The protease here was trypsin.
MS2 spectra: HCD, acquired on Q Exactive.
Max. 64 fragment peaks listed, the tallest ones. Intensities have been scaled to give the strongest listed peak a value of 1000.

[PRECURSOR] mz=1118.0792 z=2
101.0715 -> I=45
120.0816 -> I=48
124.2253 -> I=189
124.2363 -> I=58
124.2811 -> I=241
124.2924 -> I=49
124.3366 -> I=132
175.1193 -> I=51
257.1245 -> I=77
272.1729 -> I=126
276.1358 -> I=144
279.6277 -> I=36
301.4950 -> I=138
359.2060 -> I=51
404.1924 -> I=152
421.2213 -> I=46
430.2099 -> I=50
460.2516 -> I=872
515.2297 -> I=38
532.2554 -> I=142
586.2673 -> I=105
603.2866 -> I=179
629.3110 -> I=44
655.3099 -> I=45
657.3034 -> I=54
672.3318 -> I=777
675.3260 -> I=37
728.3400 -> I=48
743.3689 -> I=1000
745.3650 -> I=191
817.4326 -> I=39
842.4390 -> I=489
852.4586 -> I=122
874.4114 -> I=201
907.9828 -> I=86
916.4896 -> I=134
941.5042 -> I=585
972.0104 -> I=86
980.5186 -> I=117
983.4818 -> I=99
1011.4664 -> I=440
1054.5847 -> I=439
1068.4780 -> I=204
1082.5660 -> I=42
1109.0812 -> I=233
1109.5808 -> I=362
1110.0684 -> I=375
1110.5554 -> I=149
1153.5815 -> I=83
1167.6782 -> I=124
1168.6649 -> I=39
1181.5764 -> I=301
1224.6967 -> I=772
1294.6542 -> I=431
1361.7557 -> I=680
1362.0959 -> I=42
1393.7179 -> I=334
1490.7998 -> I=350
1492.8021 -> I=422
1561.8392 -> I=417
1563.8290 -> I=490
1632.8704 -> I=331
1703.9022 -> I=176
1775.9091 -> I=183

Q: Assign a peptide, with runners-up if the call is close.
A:
1. AGFQQAAAEHGLIVVAPDTSPR (prob. 99%)

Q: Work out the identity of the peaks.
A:
* 101.0715 = a2
* 120.0816 = Imm-F
* 175.1193 = y1
* 257.1245 = internal QQ
* 272.1729 = y2
* 276.1358 = b3
* 359.2060 = y3
* 404.1924 = b4
* 460.2516 = y4
* 515.2297 = b5-NH3
* 532.2554 = b5
* 586.2673 = b6-NH3
* 603.2866 = b6
* 655.3099 = y6-NH3
* 657.3034 = b7-NH3
* 672.3318 = y6
* 728.3400 = b8-NH3
* 743.3689 = y7
* 745.3650 = b8
* 842.4390 = y8
* 852.4586 = y17++
* 874.4114 = b9
* 907.9828 = y18-NH3++
* 916.4896 = y18++
* 941.5042 = y9
* 972.0104 = y19-NH3++
* 980.5186 = y19++
* 1011.4664 = b10
* 1054.5847 = y10
* 1068.4780 = b11
* 1082.5660 = y21++
* 1109.0812 = precursor-H2O++
* 1109.5808 = precursor-NH3++
* 1153.5815 = a12
* 1167.6782 = y11
* 1181.5764 = b12
* 1224.6967 = y12
* 1294.6542 = b13
* 1361.7557 = y13
* 1393.7179 = b14
* 1490.7998 = y14
* 1492.8021 = b15
* 1561.8392 = y15
* 1563.8290 = b16
* 1632.8704 = y16
* 1703.9022 = y17
* 1775.9091 = b18

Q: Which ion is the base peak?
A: The m/z 743.3689 peak is y7, meaning the last 7 residues (APDTSPR), charge 1+.

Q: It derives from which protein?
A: S-formylglutathione hydrolase (ESD, A0A8V0XAV4, Gallus gallus), residues 65 to 86.

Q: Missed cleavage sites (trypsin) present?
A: None were missed.